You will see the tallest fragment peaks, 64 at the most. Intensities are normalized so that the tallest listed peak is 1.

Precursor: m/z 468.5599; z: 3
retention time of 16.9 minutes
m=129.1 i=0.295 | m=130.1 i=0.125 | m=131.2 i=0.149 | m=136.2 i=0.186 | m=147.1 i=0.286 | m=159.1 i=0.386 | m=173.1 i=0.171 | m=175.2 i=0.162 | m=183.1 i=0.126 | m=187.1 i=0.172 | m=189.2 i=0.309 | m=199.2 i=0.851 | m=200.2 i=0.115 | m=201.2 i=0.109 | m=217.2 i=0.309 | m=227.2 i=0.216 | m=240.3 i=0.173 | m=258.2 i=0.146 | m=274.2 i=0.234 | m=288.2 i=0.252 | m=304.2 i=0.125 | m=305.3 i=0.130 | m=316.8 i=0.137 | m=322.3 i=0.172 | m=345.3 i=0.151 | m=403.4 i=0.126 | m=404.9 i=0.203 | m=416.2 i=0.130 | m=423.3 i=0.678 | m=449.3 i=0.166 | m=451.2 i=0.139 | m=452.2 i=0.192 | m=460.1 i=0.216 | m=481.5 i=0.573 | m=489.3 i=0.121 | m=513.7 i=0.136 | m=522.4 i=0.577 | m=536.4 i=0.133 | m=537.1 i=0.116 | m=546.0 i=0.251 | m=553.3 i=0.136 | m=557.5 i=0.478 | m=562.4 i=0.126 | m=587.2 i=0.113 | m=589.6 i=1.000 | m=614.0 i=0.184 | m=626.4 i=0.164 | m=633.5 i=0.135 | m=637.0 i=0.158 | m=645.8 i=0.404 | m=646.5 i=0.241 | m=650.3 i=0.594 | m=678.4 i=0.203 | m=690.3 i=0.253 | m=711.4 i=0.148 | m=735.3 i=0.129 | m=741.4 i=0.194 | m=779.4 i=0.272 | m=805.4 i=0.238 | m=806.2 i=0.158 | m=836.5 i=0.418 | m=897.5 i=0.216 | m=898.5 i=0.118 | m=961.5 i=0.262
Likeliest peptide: ILSEGVDHC(cam)M(ox)VK
Confidence in the match: 0.99
Chemical formula: C58H98N16O20S2
Monoisotopic mass: 1402.6585 Da
Precursor mass error: -0.4 ppm
Explained intensity: 31%
Bond coverage: 8 of 11
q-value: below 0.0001
Protein: E3 ubiquitin-protein ligase MYCBP2 (MYCBP2, O75592)
Residues: 1508-1519
Species: Homo sapiens
Neutral mass: 1402.658 Da
Order not shown by the fragments: G5-V6, C9-V11
Peaks accounted for: y1 at 147.1 | y4 at 553.3 | y5 at 690.3 | y6 at 805.4 | y6 2+ at 403.4 | y8 at 961.5 | y8 2+ at 481.5 | y9 2+ at 546.0 | y10 2+ at 589.6 | y11 2+ at 645.8 | b2 at 227.2 | y1-H2O at 129.1 | a2 at 199.2

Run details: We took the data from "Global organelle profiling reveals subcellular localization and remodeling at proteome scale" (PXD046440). The study covers Homo sapiens and Human coronavirus OC43. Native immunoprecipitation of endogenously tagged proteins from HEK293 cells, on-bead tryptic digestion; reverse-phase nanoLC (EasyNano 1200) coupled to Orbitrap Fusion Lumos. Experimental condition: strain: HEK293; material: cells. Digestion of the proteins employed trypsin. Mass spectrometer Orbitrap Fusion Lumos, fragmentation HCD. Low-resolution MS/MS; allow 0.5 m/z on fragment masses.